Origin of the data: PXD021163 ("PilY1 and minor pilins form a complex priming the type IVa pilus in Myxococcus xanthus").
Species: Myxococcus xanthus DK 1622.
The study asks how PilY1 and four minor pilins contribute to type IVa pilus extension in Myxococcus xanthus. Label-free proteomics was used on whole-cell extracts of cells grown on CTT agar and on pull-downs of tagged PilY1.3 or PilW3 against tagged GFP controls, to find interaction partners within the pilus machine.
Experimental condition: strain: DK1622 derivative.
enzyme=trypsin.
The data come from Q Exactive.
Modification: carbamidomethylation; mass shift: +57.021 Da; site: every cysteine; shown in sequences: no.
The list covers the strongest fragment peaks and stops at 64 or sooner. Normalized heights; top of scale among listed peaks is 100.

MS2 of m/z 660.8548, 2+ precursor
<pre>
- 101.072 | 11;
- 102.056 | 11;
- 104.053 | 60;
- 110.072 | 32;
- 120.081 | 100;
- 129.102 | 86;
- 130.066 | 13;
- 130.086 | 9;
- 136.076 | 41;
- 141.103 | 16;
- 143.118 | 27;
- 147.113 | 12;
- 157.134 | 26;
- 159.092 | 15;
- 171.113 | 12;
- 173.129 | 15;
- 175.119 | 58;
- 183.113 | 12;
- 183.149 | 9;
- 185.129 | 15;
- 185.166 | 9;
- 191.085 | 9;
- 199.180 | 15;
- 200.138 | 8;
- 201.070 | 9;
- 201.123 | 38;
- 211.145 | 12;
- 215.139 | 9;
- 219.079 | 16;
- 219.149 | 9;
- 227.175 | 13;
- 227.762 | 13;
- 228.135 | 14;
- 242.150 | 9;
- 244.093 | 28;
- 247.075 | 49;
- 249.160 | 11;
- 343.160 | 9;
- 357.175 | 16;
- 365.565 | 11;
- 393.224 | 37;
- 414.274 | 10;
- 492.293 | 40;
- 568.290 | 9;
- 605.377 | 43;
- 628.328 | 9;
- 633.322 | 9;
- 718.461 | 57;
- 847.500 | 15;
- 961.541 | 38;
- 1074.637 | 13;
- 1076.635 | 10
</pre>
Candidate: MDLNELLVFAR, probability 0.99
Chemical formula: C59H97N15O17S | Theoretical neutral mass: 1319.6908 Da | Precursor error: +3.2 ppm | Intensity explained: 54% | Backbone bonds with an ion: 8 of 10 | Taxon: Myxococcus xanthus | Neutral mass: 1319.695 Da | Stretches of unproven order: M1-D2, F9-A10
Fragment assignments: 175.119 [y1], 393.224 [y3], 492.293 [y4], 605.377 [y5], 718.461 [y6], 847.500 [y7], 961.541 [y8], 1074.637 [y9], 247.075 [b2], 219.079 [a2], 199.180 [internal LL-CO], 200.138 [internal LN-CO], 227.175 [internal LL], 228.135 [internal LN], 244.093 [internal NE], 343.160 [internal DLN], 357.175 [internal LNE], 102.056 [immonium E], 104.053 [immonium M], 120.081 [immonium F]